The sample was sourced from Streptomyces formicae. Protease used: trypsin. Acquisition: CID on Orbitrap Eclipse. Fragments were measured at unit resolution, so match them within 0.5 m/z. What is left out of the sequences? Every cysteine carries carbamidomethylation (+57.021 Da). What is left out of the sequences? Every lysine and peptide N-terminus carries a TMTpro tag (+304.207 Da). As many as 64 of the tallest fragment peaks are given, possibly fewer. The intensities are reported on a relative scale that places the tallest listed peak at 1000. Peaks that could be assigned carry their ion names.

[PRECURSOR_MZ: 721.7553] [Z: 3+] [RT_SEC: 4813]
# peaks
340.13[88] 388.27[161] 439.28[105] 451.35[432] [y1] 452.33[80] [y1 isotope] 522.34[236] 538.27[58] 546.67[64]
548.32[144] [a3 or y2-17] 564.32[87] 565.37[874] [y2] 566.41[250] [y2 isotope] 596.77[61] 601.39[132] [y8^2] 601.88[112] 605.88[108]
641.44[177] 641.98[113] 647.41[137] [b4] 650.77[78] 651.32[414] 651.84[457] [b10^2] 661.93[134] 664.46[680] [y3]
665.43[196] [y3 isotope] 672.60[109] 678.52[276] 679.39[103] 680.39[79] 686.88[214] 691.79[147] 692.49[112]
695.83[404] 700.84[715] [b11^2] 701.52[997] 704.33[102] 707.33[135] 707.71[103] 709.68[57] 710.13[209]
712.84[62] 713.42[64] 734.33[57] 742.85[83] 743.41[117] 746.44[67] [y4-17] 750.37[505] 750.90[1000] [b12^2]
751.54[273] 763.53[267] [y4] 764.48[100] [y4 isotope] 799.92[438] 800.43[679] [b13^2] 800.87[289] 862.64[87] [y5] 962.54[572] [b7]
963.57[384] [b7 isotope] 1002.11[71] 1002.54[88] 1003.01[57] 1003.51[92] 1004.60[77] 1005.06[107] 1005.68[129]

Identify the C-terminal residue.
Lysine (K).

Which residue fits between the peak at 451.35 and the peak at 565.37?
Delta = 114.02; match: asparagine (N) (residue mass 114.04).

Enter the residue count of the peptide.
The peptide has 15 residues.

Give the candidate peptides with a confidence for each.
DVGATDVPEIVVVNK (99%)